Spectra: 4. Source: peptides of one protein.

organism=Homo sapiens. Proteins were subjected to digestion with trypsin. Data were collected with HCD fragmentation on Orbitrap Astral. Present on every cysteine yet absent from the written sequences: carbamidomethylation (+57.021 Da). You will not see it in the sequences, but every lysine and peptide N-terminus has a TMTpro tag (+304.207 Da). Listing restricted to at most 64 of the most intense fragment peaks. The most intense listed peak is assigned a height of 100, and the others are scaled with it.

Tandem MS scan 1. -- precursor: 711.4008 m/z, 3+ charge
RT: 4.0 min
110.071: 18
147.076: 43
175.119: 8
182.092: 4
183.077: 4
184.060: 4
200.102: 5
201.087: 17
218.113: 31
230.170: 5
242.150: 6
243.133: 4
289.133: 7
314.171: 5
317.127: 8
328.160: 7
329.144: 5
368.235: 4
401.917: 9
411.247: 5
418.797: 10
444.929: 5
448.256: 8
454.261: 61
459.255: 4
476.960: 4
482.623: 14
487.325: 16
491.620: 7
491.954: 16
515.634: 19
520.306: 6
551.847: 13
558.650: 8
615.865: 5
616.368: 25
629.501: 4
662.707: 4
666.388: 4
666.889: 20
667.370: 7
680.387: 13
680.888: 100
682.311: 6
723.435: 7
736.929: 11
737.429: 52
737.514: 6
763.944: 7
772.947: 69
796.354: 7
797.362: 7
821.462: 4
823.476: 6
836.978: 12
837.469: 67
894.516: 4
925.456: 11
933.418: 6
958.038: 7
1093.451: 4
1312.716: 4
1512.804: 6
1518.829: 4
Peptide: KVHEEEIAELQAQ
Confidence: 0.99
Assignments:
110.071: 18 "imm. H"
147.076: 43 "y1+"
175.119: 8 "n/a"
182.092: 4 "n/a"
183.077: 4 "n/a"
184.060: 4 "n/a"
200.102: 5 "y2-H2O+"
201.087: 17 "y2-NH3+"
218.113: 31 "y2+"
230.170: 5 "n/a"
242.150: 6 "int(LQ)"
243.133: 4 "int(EI)"
289.133: 7 "n/a"
314.171: 5 "int(EIA)"
317.127: 8 "n/a"
328.160: 7 "y3-H2O+"
329.144: 5 "y3-NH3+"
368.235: 4 "n/a"
401.917: 9 "n/a"
411.247: 5 "n/a"
418.797: 10 "b2++"
444.929: 5 "n/a"
448.256: 8 "n/a"
454.261: 61 "n/a"
459.255: 4 "y4+"
476.960: 4 "n/a"
482.623: 14 "n/a"
487.325: 16 "b3++"
491.620: 7 "n/a"
491.954: 16 "n/a"
515.634: 19 "n/a"
520.306: 6 "n/a"
551.847: 13 "b4++"
558.650: 8 "n/a"
615.865: 5 "n/a"
616.368: 25 "b5++"
629.501: 4 "n/a"
662.707: 4 "n/a"
666.388: 4 "n/a"
666.889: 20 "n/a"
667.370: 7 "n/a"
680.387: 13 "n/a"
680.888: 100 "b6++"
682.311: 6 "n/a"
723.435: 7 "n/a"
736.929: 11 "n/a"
737.429: 52 "b7++"
737.514: 6 "b1+"
763.944: 7 "b8-H2O++"
772.947: 69 "b8++"
796.354: 7 "n/a"
797.362: 7 "n/a"
821.462: 4 "n/a"
823.476: 6 "n/a"
836.978: 12 "n/a"
837.469: 67 "b9++"
894.516: 4 "n/a"
925.456: 11 "n/a"
933.418: 6 "n/a"
958.038: 7 "b11++"
1093.451: 4 "n/a"
1312.716: 4 "n/a"
1512.804: 6 "n/a"
1518.829: 4 "n/a"

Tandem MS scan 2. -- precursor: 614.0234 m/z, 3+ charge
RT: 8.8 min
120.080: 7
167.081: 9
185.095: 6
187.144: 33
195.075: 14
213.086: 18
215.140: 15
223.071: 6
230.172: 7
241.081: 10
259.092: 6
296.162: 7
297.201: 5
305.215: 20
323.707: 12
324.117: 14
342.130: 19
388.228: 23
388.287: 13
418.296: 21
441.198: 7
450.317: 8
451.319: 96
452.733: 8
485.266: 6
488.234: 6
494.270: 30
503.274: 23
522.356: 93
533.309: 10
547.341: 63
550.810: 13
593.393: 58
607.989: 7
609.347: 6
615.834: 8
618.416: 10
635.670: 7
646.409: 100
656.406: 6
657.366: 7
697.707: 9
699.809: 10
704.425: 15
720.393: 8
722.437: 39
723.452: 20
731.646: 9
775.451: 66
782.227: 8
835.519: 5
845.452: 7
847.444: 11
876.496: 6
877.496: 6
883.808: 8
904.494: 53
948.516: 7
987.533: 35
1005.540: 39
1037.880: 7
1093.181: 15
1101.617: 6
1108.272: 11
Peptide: IEVEETIEAAK
Confidence: 0.99
Assignments:
120.080: 7 "n/a"
167.081: 9 "n/a"
185.095: 6 "n/a"
187.144: 33 "int(TI-CO)"
195.075: 14 "n/a"
213.086: 18 "n/a"
215.140: 15 "int(TI)"
223.071: 6 "n/a"
230.172: 7 "n/a"
241.081: 10 "int(EE-H2O)"
259.092: 6 "int(EE)"
296.162: 7 "n/a"
297.201: 5 "y3++"
305.215: 20 "whole tag"
323.707: 12 "n/a"
324.117: 14 "n/a"
342.130: 19 "n/a"
388.228: 23 "n/a"
388.287: 13 "n/a"
418.296: 21 "b1+"
441.198: 7 "n/a"
450.317: 8 "n/a"
451.319: 96 "y1+"
452.733: 8 "n/a"
485.266: 6 "n/a"
488.234: 6 "n/a"
494.270: 30 "n/a"
503.274: 23 "n/a"
522.356: 93 "y2+"
533.309: 10 "y7++"
547.341: 63 "b2+"
550.810: 13 "n/a"
593.393: 58 "y3+"
607.989: 7 "n/a"
609.347: 6 "n/a"
615.834: 8 "n/a"
618.416: 10 "a3+"
635.670: 7 "n/a"
646.409: 100 "b3+"
656.406: 6 "n/a"
657.366: 7 "n/a"
697.707: 9 "n/a"
699.809: 10 "n/a"
704.425: 15 "y4-H2O+"
720.393: 8 "n/a"
722.437: 39 "y4+"
723.452: 20 "n/a"
731.646: 9 "n/a"
775.451: 66 "b4+"
782.227: 8 "n/a"
835.519: 5 "y5+"
845.452: 7 "n/a"
847.444: 11 "n/a"
876.496: 6 "a5+"
877.496: 6 "a5+ M+1"
883.808: 8 "n/a"
904.494: 53 "b5+"
948.516: 7 "n/a"
987.533: 35 "b6-H2O+"
1005.540: 39 "b6+"
1037.880: 7 "n/a"
1093.181: 15 "n/a"
1101.617: 6 "n/a"
1108.272: 11 "n/a"

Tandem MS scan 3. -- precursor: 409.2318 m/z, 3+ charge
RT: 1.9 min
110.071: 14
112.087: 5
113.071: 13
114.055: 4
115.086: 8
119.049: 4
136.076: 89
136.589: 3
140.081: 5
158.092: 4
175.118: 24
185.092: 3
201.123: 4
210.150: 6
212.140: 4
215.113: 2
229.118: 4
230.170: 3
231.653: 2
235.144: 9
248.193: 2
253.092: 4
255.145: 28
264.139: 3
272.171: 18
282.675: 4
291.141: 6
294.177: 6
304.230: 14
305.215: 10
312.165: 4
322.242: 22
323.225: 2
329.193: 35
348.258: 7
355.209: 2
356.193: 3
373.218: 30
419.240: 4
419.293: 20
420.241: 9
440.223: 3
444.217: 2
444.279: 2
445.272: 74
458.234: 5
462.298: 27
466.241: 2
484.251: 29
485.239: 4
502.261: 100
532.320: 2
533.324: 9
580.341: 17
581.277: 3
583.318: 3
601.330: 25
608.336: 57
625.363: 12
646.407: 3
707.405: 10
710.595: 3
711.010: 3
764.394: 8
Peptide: R(+0.98)YVETPR
Confidence: 0.90
Assignments:
110.071: 14 "n/a"
112.087: 5 "imm. R-NH3"
113.071: 13 "n/a"
114.055: 4 "n/a"
115.086: 8 "n/a"
119.049: 4 "n/a"
136.076: 89 "imm. Y"
136.589: 3 "y2++"
140.081: 5 "n/a"
158.092: 4 "y1-NH3+"
175.118: 24 "y1+"
185.092: 3 "n/a"
201.123: 4 "int(VE-CO)"
210.150: 6 "n/a"
212.140: 4 "n/a"
215.113: 2 "n/a"
229.118: 4 "int(VE)"
230.170: 3 "n/a"
231.653: 2 "b1++"
235.144: 9 "n/a"
248.193: 2 "n/a"
253.092: 4 "n/a"
255.145: 28 "y2-NH3+"
264.139: 3 "n/a"
272.171: 18 "y2+"
282.675: 4 "n/a"
291.141: 6 "n/a"
294.177: 6 "n/a"
304.230: 14 "n/a"
305.215: 10 "whole tag"
312.165: 4 "n/a"
322.242: 22 "n/a"
323.225: 2 "n/a"
329.193: 35 "n/a"
348.258: 7 "n/a"
355.209: 2 "y3-H2O+"
356.193: 3 "y3-NH3+"
373.218: 30 "y3+"
419.240: 4 "n/a"
419.293: 20 "n/a"
420.241: 9 "n/a"
440.223: 3 "n/a"
444.217: 2 "n/a"
444.279: 2 "n/a"
445.272: 74 "n/a"
458.234: 5 "n/a"
462.298: 27 "b1+"
466.241: 2 "n/a"
484.251: 29 "y4-H2O+"
485.239: 4 "y4-NH3+"
502.261: 100 "y4+"
532.320: 2 "n/a"
533.324: 9 "n/a"
580.341: 17 "n/a"
581.277: 3 "n/a"
583.318: 3 "y5-H2O+"
601.330: 25 "y5+"
608.336: 57 "b2-NH3+"
625.363: 12 "b2+"
646.407: 3 "n/a"
707.405: 10 "b3-NH3+"
710.595: 3 "n/a"
711.010: 3 "n/a"
764.394: 8 "y6+"

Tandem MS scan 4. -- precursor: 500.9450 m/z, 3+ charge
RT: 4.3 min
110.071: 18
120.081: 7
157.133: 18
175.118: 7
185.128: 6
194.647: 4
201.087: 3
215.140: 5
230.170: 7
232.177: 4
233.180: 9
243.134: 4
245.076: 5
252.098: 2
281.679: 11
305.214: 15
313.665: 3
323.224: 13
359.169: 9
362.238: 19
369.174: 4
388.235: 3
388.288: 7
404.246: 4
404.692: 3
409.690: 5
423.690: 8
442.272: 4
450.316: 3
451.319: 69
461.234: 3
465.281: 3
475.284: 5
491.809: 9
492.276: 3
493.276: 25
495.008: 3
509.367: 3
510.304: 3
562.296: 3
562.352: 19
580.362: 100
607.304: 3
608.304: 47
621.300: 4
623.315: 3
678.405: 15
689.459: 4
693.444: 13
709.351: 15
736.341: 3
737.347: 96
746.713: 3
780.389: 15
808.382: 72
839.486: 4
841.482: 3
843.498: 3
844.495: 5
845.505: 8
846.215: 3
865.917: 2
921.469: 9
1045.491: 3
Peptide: GMN(+0.98)EALEK
Confidence: 0.99
Assignments:
110.071: 18 "n/a"
120.081: 7 "n/a"
157.133: 18 "int(AL-CO)"
175.118: 7 "n/a"
185.128: 6 "int(AL)"
194.647: 4 "n/a"
201.087: 3 "int(EA)"
215.140: 5 "int(LE-CO)"
230.170: 7 "n/a"
232.177: 4 "n/a"
233.180: 9 "n/a"
243.134: 4 "int(LE)"
245.076: 5 "int(N(+0.98)E)"
252.098: 2 "n/a"
281.679: 11 "y2-H2O++"
305.214: 15 "whole tag"
313.665: 3 "n/a"
323.224: 13 "n/a"
359.169: 9 "n/a"
362.238: 19 "b1+"
369.174: 4 "n/a"
388.235: 3 "n/a"
388.288: 7 "n/a"
404.246: 4 "n/a"
404.692: 3 "n/a"
409.690: 5 "n/a"
423.690: 8 "n/a"
442.272: 4 "n/a"
450.316: 3 "n/a"
451.319: 69 "y1+"
461.234: 3 "n/a"
465.281: 3 "a2+"
475.284: 5 "n/a"
491.809: 9 "n/a"
492.276: 3 "n/a"
493.276: 25 "b2+"
495.008: 3 "n/a"
509.367: 3 "n/a"
510.304: 3 "n/a"
562.296: 3 "n/a"
562.352: 19 "y2-H2O+"
580.362: 100 "y2+"
607.304: 3 "n/a"
608.304: 47 "b3+"
621.300: 4 "n/a"
623.315: 3 "n/a"
678.405: 15 "n/a"
689.459: 4 "n/a"
693.444: 13 "y3+"
709.351: 15 "a4+"
736.341: 3 "n/a"
737.347: 96 "b4+"
746.713: 3 "n/a"
780.389: 15 "a5+"
808.382: 72 "b5+"
839.486: 4 "n/a"
841.482: 3 "n/a"
843.498: 3 "n/a"
844.495: 5 "n/a"
845.505: 8 "n/a"
846.215: 3 "n/a"
865.917: 2 "n/a"
921.469: 9 "b6+"
1045.491: 3 "n/a"

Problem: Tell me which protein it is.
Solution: Neurofilament light polypeptide (NEFL, P07196).

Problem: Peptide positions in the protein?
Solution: RYVETPR (17-23), KVHEEEIAELQAQ (225-237), GMNEALEK (324-331), IEVEETIEAAK (452-462).

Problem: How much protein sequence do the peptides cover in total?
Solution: In residues: 39 of 543, or 7%.